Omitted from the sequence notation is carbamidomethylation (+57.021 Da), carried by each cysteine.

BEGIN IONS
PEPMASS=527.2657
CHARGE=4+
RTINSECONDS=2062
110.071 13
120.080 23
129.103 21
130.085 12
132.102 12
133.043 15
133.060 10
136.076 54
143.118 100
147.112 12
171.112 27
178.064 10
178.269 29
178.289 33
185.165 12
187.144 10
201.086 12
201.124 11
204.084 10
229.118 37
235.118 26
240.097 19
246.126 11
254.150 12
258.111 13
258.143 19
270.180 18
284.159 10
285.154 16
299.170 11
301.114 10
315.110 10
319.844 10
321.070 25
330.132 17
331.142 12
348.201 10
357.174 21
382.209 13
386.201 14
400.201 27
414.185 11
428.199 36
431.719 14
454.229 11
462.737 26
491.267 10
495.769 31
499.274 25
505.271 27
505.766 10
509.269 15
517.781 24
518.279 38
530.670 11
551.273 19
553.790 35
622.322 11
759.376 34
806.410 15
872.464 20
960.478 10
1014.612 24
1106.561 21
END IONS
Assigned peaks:
- 147.112: y1
- 551.273: y4
- 622.322: y5
- 759.376: y6
- 872.464: y7
- 505.271: y8 2+
- 1106.561: y9
- 553.790: y9 2+
- 285.154: b3
- 129.103: y1-H2O
- 130.085: y1-NH3
- 258.143: y2-NH3
- 386.201: y3-H2O
- 348.201: LPH internal
- 110.071: Imm-H
- 120.080: Imm-F
- 133.043: Imm-C(cam)
Top hit: VNACLAEELPHIHAFEQK
Probability correct: 0.90
Modified residues: only the fixed ones | Calculated monoisotopic mass: 2105.0364 Da | Bonds covered: 8 of 17 | Cleavage: one end was not made by the enzyme

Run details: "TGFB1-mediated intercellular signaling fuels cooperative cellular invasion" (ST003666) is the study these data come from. Sample source (organism): Homo sapiens. Conditions of this sample: material: conditioned medium; strain: leader subpopulation. Protein cleavage by trypsin. Which instrument and fragmentation? Thermo Orbitrap Fusion Lumos Tribrid and HCD.